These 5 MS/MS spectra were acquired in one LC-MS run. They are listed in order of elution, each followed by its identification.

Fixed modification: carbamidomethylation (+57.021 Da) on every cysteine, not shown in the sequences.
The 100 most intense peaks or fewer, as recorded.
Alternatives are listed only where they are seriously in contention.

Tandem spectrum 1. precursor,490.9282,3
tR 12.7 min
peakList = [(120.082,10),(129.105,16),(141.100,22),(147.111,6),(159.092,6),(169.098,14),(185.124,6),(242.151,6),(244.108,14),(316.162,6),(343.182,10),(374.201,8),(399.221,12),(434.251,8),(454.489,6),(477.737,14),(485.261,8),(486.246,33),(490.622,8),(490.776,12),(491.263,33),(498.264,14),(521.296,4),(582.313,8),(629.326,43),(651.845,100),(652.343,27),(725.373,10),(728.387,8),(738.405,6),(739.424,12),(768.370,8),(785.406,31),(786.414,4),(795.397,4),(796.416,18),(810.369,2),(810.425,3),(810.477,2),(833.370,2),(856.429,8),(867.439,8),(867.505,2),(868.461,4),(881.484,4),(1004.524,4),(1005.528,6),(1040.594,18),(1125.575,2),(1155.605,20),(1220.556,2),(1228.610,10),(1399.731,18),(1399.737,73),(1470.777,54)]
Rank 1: APFDERLPAQQAK
Certainty: firm, 99%
Ion assignments:
y1: 147.111
y9: 1040.594
y10: 1155.605
y11++: 651.845
y12: 1399.731
b2: 169.098
b3: 316.162
b10: 1125.575
y7-NH3: 738.405
a2: 141.100
precursor-NH3+++: 485.261
precursor: 1470.777
immonium F: 120.082
y11++ 13C: 652.343

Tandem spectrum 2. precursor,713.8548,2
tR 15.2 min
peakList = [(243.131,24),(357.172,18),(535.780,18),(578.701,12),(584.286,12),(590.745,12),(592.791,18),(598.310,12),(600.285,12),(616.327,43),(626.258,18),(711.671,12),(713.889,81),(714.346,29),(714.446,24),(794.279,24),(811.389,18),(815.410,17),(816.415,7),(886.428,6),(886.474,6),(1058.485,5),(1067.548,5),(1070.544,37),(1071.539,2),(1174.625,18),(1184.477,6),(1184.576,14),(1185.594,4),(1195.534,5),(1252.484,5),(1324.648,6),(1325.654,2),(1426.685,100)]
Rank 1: LENPSAAQPTWGR
Certainty: good, 90%
Ion assignments:
y5: 616.327
y7: 815.410
y10: 1070.544
y10++: 535.780
y11: 1184.576
y11++: 592.791
b2: 243.131
b3: 357.172
b8: 811.389
y5-H2O: 598.310
y11-NH3++: 584.286
y7 13C: 816.415
y10 13C: 1071.539

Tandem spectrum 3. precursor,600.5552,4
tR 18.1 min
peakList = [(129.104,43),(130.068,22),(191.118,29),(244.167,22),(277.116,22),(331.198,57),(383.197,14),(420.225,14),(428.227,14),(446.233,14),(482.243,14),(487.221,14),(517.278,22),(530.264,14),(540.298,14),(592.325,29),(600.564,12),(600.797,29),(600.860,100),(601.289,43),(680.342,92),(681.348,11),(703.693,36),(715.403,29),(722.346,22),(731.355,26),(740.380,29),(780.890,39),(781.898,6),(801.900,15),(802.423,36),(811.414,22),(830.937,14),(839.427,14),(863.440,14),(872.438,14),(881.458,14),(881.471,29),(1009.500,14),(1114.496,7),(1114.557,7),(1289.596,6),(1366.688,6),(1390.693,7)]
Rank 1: YKAFETVVDKHSNTVYWSPK
Certainty: good, 90%
Ion assignments:
y2: 244.167
y3: 331.198
y4: 517.278
y5: 680.342
y12++: 731.355
y13++: 780.890
b7: 839.427
b7++: 420.225
y1-H2O: 129.104
y7-NH3: 863.440
y15-NH3++: 872.438
b6-H2O: 722.346
b14-H2O++: 801.900
y5 13C: 681.348

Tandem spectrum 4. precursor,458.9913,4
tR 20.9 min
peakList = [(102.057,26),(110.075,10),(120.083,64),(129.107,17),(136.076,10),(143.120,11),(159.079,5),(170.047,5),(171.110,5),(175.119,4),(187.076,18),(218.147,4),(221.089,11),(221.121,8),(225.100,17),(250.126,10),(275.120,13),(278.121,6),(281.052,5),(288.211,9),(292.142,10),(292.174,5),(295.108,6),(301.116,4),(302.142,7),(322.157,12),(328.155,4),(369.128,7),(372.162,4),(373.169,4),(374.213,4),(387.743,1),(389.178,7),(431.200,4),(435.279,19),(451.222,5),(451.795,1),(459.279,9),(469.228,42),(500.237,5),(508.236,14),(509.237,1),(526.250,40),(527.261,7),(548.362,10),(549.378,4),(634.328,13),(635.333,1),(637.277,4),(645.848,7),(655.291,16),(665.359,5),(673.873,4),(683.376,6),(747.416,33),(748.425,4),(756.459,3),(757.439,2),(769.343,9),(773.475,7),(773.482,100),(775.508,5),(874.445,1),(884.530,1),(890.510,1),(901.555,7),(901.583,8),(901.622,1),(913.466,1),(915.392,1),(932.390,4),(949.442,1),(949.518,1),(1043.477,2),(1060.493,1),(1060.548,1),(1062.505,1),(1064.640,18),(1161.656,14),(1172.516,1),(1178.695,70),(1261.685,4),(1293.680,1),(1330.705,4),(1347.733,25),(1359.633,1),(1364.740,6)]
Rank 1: HSPFGENYKPQLFIR
Certainty: firm, 99%
Ion assignments:
y1: 175.119
y2: 288.211
y3: 435.279
y4: 548.362
y6: 773.475
y7: 901.555
y8: 1064.640
y9: 1178.695
y11: 1364.740
b2: 225.100
b3: 322.157
b4: 469.228
b5: 526.250
b6: 655.291
b6++: 328.155
b7: 769.343
b8: 932.390
b9: 1060.493
y6-NH3: 756.459
y7-NH3: 884.530
y9-NH3: 1161.656
y10-NH3++: 645.848
y11-NH3: 1347.733
y11-H2O++: 673.873
y12-H2O++: 747.416
b4-H2O: 451.222
b5-H2O: 508.236
b6-H2O: 637.277
b9-NH3: 1043.477
internal GEN: 301.116
internal PFGE: 431.200
immonium E: 102.057
immonium H: 110.075
immonium F: 120.083
immonium Y: 136.076
b5-H2O 13C: 509.237

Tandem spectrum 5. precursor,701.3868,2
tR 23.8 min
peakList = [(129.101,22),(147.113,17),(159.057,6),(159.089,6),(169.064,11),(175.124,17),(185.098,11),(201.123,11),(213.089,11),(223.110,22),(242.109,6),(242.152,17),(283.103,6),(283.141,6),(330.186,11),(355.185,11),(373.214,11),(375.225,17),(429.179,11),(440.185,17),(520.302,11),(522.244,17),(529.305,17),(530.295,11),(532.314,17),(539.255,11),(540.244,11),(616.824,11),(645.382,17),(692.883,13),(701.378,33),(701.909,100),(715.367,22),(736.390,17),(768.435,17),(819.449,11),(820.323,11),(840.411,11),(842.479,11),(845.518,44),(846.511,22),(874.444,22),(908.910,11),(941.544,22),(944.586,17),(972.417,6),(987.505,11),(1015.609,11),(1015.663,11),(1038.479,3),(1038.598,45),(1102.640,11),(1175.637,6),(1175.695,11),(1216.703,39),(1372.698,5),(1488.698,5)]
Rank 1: GQGGSAVSILTNAVK
Certainty: firm, 99%
Ion assignments:
y1: 147.113
y5: 532.314
y6: 645.382
y8: 845.518
y9: 944.586
y10: 1015.609
y11: 1102.640
y13: 1216.703
b2-NH3: 169.064
b4-NH3: 283.103
b6-H2O: 440.185
b7-H2O: 539.255
b7-NH3: 540.244
precursor-NH3++: 692.883

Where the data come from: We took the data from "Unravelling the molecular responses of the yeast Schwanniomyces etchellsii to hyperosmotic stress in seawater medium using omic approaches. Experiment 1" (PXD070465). The sample: organism: Schwanniomyces etchellsii; strain: CECT 11406; material: yeast cells. enzyme=trypsin. Measured on TripleTOF 6600+.